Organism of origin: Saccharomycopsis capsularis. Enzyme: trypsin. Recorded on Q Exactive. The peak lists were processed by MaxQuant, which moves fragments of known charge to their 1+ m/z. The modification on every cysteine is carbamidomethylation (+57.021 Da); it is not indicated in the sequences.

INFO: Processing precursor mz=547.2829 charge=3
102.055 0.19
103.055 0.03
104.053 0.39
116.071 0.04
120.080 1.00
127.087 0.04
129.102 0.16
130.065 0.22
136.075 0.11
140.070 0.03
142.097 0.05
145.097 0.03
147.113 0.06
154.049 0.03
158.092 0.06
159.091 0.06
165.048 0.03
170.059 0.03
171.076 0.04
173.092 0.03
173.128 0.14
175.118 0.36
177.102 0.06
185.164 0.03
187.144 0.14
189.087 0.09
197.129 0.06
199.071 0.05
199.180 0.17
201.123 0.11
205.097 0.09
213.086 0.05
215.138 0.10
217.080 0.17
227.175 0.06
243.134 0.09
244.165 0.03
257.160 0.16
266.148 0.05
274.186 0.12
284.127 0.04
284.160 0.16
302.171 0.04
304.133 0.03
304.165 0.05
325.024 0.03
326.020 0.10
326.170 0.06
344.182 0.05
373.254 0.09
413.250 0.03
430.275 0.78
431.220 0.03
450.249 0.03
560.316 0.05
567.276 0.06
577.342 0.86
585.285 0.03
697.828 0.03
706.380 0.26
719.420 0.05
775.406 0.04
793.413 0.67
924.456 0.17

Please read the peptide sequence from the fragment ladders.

Neutral mass 1638.827 Da (precursor m/z 547.2829, 3+).

y series, C-terminal residue first, counted from water plus a proton (19.018):
y1 175.118: +156.100 = R
y2 274.186: +99.068 = V
y3 373.254: +99.068 = V
y4 430.275: +57.021 = G
y5 577.342: +147.067 = F
y6 706.380: +129.038 = E
y7 793.413: +87.033 = S
y8 924.456: +131.043 = M
Final y -> MH+: 715.38 = residues left unassigned

b series, N-terminal residue first, counted from a proton (1.007):
b2 201.123: +200.116 = possibly L/I + S, or T + V (order not shown)
b3 302.171: +101.048 = T

b 302.171 plus y 924.456 differs from the neutral mass plus two protons by 414.21 = residues left unassigned

Partial sequence: (200.116 Da)T(414.21 Da)MSEFGVVR.

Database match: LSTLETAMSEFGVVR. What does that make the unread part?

200.116 = LS (calculated 200.116)
414.21 = LETA (calculated 414.211)
Peptide mass: 1638.829 Da (calculated).

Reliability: firm
Fragment matches:
102.055: immonium E
104.053: immonium M
120.080: immonium F
145.097: TA-28 internal
158.092: y1-17
171.076: ST-18 internal
173.092: TA internal
173.128: a2
175.118: y1
177.102: FG-28 internal
187.144: TL-28 internal
189.087: ST internal
197.129: TL-18 internal
199.071: SE-18 internal
201.123: b2
205.097: FG internal
215.138: TL internal
217.080: SE internal
243.134: LE internal
257.160: y2-17
274.186: y2
284.160: b3-18
302.171: b3
304.133: TAM internal
304.165: FGV internal
326.170: TLE-18 internal
344.182: TLE internal
373.254: y3
413.250: y4-17
430.275: y4
560.316: y5-17
577.342: y5
706.380: y6
775.406: y7-18
793.413: y7
924.456: y8